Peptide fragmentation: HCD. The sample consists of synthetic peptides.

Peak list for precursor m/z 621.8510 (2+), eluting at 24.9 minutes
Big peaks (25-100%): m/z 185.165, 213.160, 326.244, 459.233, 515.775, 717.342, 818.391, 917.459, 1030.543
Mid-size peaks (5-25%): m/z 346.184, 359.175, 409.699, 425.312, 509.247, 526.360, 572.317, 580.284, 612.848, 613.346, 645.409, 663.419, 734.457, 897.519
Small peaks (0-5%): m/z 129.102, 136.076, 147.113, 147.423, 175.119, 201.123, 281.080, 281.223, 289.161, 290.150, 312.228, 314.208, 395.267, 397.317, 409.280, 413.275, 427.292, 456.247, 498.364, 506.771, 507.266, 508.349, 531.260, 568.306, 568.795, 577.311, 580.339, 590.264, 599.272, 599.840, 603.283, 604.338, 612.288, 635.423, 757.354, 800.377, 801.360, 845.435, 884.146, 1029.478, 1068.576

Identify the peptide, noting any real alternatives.
VIIVTHAYGNR (prob. 0.99)

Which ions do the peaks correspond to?
immonium Y 136.076 | y1 175.119 | a2 185.165 | VT internal 201.123 | b2 213.160 | y2 289.161 | IVT internal 314.208 | b3 326.244 | y3 346.184 | y6^2 359.175 | a4 397.317 | y7^2 409.699 | b4 425.312 | IIVT internal 427.292 | y8^2 459.233 | a5 498.364 | y9-H2O^2 506.771 | y9-NH3^2 507.266 | b5-H2O 508.349 | y4 509.247 | y9^2 515.775 | b5 526.360 | y10^2 572.317 | y5 580.284 | prec-H2O^2 612.848 | prec-H2O^2 13C 613.346 | a6 635.423 | b6-H2O 645.409 | b6 663.419 | y6 717.342 | b7 734.457 | y7-H2O 800.377 | y7-NH3 801.360 | y7 818.391 | b8 897.519 | y8 917.459 | y9 1030.543 | b10 1068.576

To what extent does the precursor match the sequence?
Taking 621.8513 as the calculated m/z, the error equals -0.5 ppm.

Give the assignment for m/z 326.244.
At m/z 326.244 the ion is b3, which denotes the first 3 residues (VII), charge 1+.